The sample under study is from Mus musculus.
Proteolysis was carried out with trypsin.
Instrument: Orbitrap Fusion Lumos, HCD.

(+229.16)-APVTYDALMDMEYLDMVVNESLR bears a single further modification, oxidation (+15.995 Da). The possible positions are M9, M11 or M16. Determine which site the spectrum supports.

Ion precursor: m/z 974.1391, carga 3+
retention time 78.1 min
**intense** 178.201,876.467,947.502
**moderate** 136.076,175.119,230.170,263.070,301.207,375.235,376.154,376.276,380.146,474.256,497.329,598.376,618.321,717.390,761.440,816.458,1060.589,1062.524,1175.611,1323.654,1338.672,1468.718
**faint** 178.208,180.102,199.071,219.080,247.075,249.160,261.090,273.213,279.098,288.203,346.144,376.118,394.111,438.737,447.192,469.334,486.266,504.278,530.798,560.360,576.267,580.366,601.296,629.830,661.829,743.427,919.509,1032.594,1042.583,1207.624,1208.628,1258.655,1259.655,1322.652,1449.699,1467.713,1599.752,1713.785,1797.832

The assignment to M9 agrees with b9 at 1207.624, b10 at 1322.652 and y14 at 1713.785, while the assignment to M11 does not. The ions y9 at 1062.524, y10 at 1175.611 and y11 at 1338.672 fit M9 and not M16. The modification is assigned to M9: (+229.16)-APVTYDALM(+15.99)DMEYLDMVVNESLR.

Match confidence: near certain
Ions assigned: 175.119 (y1), 288.203 (y2), 375.235 (y3), 504.278 (y4), 618.321 (y5), 717.390 (y6), 816.458 (y7), 474.256 (y8^2), 1062.524 (y9), 1175.611 (y10), 1338.672 (y11), 1467.713 (y12), 1713.785 (y14), 301.207 (b1), 497.329 (b3), 598.376 (b4), 761.440 (b5), 876.467 (b6), 947.502 (b7), 1060.589 (b8), 1207.624 (b9), 1322.652 (b10), 486.266 (y4-H2O), 601.296 (y5-NH3), 1449.699 (y12-H2O), 580.366 (b4-H2O), 743.427 (b5-H2O), 1042.583 (b8-H2O), 1258.655 (b10-CH4SO), 273.213 (a1), 469.334 (a3), 919.509 (a7), 1032.594 (a8), 219.080 (internal DM-CO), 247.075 (internal DM), 261.090 (internal ME), 263.070 (internal M(+15.99)D), 279.098 (internal YD), 346.144 (internal DMV), 376.118 (internal DME), 376.154 (internal LM(+15.99)D), 380.146 (internal TYD), 394.111 (internal M(+15.99)DM), 447.192 (internal DALM(+15.99)), 576.267 (internal PVTYD), 136.076 (imm Y), 230.170 (intact tag), 1208.628 (b9 iso1), 1259.655 (b10-CH4SO iso1), 1468.718 (y12 iso1)